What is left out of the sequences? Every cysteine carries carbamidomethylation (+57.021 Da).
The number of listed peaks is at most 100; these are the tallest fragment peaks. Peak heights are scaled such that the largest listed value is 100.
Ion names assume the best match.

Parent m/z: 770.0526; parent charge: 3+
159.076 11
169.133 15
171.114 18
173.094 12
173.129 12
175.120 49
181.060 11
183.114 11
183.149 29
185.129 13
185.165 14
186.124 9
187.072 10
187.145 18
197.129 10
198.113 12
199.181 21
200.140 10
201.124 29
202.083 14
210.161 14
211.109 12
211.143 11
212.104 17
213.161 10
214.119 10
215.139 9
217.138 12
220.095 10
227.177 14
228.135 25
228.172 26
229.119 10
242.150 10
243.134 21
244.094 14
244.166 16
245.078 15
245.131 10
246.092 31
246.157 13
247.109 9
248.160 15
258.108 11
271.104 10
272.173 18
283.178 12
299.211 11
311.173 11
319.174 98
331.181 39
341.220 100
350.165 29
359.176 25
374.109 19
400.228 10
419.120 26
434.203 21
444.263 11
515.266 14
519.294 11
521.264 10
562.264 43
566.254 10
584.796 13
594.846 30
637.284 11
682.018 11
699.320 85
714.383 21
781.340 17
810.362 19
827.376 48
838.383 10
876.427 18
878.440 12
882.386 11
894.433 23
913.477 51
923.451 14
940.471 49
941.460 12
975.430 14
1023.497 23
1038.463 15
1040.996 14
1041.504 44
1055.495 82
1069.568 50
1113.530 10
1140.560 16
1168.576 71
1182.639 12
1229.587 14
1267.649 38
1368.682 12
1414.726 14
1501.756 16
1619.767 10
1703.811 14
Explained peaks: 171.114: int. VA | 175.120: y(1) | 185.165: int. VI-CO | 201.124: int. ID-CO | 202.083: int. SN | 210.161: b(2)-H2O | 211.143: b(2)-NH3 | 213.161: int. VI | 228.135: int. VAG | 228.172: b(2) | 229.119: int. ID | 242.150: int. LQ | 244.094: int. QD | 245.131: y(2)-NH3 | 299.211: b(3) | 319.174: y(3) | 350.165: y(6)++ | 434.203: y(4) | 519.294: b(5) | 521.264: b(10)++ | 562.264: y(5) | 584.796: y(10)++ | 699.320: y(6) | 810.362: y(7)-NH3 | 827.376: y(7) | 876.427: b(9)-H2O | 894.433: b(9) | 923.451: y(8)-NH3 | 940.471: y(8) | 1023.497: b(10)-H2O | 1038.463: y(9)-NH3 | 1040.996: y(19)++ | 1041.504: b(10) | 1055.495: y(9) | 1140.560: b(11) | 1168.576: y(10) | 1267.649: y(11) | 1368.682: b(13) | 1414.726: y(12) | 1501.756: y(13)
Leading candidate: KVAGYSNSSFVIDLQHQDGSR
Confidence in the match: confident
Chemical formula: C99H154N30O34
Backbone bonds with an ion: 15 of 20
From protein: S-layer protein (KsCSTR_09970, A0A6G7GLF5)
Species: Kuenenia stuttgartiensis
Residues whose order the peaks leave open: K1-V2, G4-Y5, S6-S8, G19-S20

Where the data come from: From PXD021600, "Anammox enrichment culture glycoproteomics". Organisms in this study: Candidatus Kuenenia stuttgartensis and Candidatus Brocadia sapporoensis. Recorded for this sample: material: enrichment culture biomass. Peptides were produced with trypsin as the protease. Instrument: Q Exactive, HCD.